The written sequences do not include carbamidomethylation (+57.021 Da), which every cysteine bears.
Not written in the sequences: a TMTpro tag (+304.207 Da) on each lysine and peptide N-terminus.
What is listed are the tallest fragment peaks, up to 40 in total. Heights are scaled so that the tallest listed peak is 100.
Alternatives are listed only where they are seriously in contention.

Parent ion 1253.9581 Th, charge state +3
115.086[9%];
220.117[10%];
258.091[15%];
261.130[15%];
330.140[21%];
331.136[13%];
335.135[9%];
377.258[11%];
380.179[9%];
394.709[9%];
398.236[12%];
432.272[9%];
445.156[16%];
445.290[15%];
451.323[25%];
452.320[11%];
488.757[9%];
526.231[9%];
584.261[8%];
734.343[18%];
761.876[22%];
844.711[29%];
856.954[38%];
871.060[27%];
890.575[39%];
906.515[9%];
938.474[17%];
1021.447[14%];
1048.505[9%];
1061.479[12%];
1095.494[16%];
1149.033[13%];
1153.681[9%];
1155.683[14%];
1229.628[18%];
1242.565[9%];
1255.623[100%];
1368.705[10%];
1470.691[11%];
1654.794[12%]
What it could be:
1) ASGSGLCEGDEVVSINGNPCADLTYPEVIK	0.60
Precursor neutral mass: 3758.852 Da
Assigned peaks:
* 451.323 = y1
* 445.290 = y5++
* 1153.681 = y7
* 1048.505 = b8-H2O

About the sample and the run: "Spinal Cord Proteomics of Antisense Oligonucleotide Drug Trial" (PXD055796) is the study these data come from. Organism: Homo sapiens. Sample conditions: run type: fraction series; material: spinal cord tissue; extract: high-pH reversed-phase peptide fraction; fraction: 62. Enzymatic digestion was performed using trypsin. Fragmentation by HCD; spectra measured on Orbitrap Astral.